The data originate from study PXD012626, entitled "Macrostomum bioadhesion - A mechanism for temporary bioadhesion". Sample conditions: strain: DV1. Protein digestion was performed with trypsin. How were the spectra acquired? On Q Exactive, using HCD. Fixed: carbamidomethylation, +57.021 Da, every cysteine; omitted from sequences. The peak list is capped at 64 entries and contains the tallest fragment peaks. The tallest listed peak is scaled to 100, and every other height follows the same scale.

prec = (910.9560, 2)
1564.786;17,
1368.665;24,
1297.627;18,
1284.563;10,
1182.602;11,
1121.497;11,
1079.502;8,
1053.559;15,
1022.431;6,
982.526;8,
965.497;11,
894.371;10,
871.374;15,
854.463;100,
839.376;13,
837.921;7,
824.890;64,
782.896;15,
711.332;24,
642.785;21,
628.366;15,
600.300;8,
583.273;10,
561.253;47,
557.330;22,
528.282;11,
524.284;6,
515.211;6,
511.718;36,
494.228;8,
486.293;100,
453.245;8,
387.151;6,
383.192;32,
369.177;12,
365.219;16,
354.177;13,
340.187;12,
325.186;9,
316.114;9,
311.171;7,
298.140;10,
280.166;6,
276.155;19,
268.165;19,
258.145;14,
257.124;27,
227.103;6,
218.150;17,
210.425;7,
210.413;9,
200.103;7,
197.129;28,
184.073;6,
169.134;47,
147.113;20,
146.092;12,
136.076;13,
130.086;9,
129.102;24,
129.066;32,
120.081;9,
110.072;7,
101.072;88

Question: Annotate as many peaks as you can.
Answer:
m/z 147.113: y1 +K
m/z 276.155: y2 +E
m/z 486.293: y4 +PI
m/z 557.330: y5 +A
m/z 628.366: y6 +A
m/z 854.463: y8 +PE
m/z 982.526: y9 +Q
m/z 1053.559: y10 +A
m/z 1182.602: y11 +E
m/z 1297.627: y12 +D
m/z 1368.665: y13 +A
m/z 1564.786: y15 +PV
m/z 782.896: y15^2
m/z 129.066: b2 +GA
m/z 257.124: b3 +Q
m/z 354.177: b4 +P
m/z 453.245: b5 +V
m/z 524.284: b6 +A
m/z 129.102: y1-H2O
m/z 130.086: y1-NH3
m/z 258.145: y2-H2O
m/z 965.497: y9-NH3
m/z 837.921: y16-H2O^2
m/z 101.072: a2
m/z 169.134: internal PV-CO
m/z 197.129: internal PV
m/z 200.103: internal AQ
m/z 227.103: internal PE
m/z 268.165: internal PVA
m/z 298.140: internal PEA
m/z 316.114: internal ADE
m/z 325.186: internal QPV
m/z 340.187: internal PIE
m/z 369.177: internal PEAA
m/z 383.192: internal PVAD
m/z 387.151: internal ADEA
m/z 583.273: internal PVADEA

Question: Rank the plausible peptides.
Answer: GAQPVADEAQPEAAPIEK
Reliability: 0.99

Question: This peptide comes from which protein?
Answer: Uncharacterized protein (BOX15_Mlig002151g3, A0A267GAU4), residues 899 to 916; number of other genes with the same peptide: 1.

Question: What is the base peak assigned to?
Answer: Peak at m/z 486.293, assigned y4: the last 4 residues (PIEK), charge 1+.

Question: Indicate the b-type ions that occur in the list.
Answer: b2, b3, b4, b5 and b6.

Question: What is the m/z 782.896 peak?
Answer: The peak at m/z 782.896 belongs to y15^2, i.e. the last 15 residues (PVADEAQPEAAPIEK), charge 2+.